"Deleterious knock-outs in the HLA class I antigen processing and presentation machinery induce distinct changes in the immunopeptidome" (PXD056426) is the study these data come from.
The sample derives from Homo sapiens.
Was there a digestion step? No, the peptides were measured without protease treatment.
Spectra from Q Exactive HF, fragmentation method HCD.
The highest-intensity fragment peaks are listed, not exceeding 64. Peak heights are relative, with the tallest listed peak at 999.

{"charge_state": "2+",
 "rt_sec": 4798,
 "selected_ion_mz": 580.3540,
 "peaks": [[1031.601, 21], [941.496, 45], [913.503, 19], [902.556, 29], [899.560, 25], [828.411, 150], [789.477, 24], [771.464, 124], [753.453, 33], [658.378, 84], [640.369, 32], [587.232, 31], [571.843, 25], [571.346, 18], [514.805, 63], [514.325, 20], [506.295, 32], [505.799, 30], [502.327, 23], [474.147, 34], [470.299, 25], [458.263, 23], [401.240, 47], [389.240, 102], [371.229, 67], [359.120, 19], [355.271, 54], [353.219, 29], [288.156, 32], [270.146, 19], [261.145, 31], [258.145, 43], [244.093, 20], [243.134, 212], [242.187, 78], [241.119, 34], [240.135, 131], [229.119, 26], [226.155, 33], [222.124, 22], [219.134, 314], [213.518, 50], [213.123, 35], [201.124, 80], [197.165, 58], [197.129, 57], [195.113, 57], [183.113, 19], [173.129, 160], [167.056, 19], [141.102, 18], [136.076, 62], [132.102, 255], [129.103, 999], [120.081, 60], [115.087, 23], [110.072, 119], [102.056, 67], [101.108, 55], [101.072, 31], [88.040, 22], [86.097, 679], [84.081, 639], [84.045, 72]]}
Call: KEISSILKEL (prob. 99%)
Theoretical neutral mass: 1158.6860 Da | Matched intensity: 54% | Bond coverage: 8 of 9 | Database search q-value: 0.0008 | Protein match: Centrosomal protein of 170 kDa protein B (CEP170B, Q9Y4F5) | Position in protein: 1490-1499 | Measured neutral mass: 1158.693 Da | Order taken from the database: S5-I6
Interpreted peaks:
ion	m/z
y1	132.102
y2	261.145
y3	389.240
y4	502.327
y7	789.477
y8	902.556
y9	1031.601
b2	258.145
b3	371.229
b4	458.263
b6	658.378
b7	771.464
b8	899.560
b9++	514.805
y2-H2O	243.134
b2-H2O	240.135
b2-NH3	241.119
b3-H2O	353.219
b6-H2O	640.369
b7-H2O	753.453
b9-H2O++	505.799
b9-NH3++	506.295
a1	101.108
precursor-H2O++	571.346
precursor-NH3++	571.843
internal ISS-H2O	270.146
internal ISS	288.156
internal ILK	355.271
internal ISSI	401.240
imm E-H2O	84.045
imm K-NH3	84.081
imm L/I	86.097
imm E	102.056